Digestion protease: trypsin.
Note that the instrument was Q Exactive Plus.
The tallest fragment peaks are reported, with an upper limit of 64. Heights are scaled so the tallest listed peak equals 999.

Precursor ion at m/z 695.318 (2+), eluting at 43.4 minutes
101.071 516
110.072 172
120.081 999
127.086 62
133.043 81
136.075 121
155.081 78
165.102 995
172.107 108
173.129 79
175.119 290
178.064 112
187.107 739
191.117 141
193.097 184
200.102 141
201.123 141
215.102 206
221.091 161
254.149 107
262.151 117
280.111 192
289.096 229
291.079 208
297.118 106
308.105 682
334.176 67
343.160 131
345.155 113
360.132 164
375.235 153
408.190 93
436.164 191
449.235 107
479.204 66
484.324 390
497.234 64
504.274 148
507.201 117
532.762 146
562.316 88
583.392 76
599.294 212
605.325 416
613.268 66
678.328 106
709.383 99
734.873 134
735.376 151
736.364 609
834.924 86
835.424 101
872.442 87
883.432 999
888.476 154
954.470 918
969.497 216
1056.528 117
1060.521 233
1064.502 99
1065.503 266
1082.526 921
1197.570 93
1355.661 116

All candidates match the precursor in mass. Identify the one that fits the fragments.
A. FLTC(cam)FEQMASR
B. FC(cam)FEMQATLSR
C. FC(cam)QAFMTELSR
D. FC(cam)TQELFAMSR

Answer C: FC(cam)QAFMTELSR. In terms of matched b and y ions, the counts are 2 for A, 5 for B, 12 for C and 4 for D.

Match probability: 99%
Peak labels:
imm. Q: 101.071
imm. F: 120.081
imm. C(cam): 133.043
int(QA-28): 172.107
int(LS-28): 173.129
y1: 175.119
int(QA): 200.102
int(LS): 201.123
y2: 262.151
a2: 280.111
int(C(cam)Q): 289.096
b2: 308.105
int(C(cam)QA): 360.132
y3: 375.235
b3: 436.164
a4: 479.204
y4: 504.274
b4: 507.201
y9-18(2+): 532.762
y5: 605.325
y10-17(2+): 613.268
y6: 736.364
y7: 883.432
y8: 954.470
y9-17: 1065.503
y9: 1082.526
Probable co-eluting peptide: GYISPYFITNSK, charge 2, m/z 695.36; its peaks: b2 221.091, b3 334.176, y4 449.235, y5 562.316, y6 709.383, y8 969.497, y9 1056.528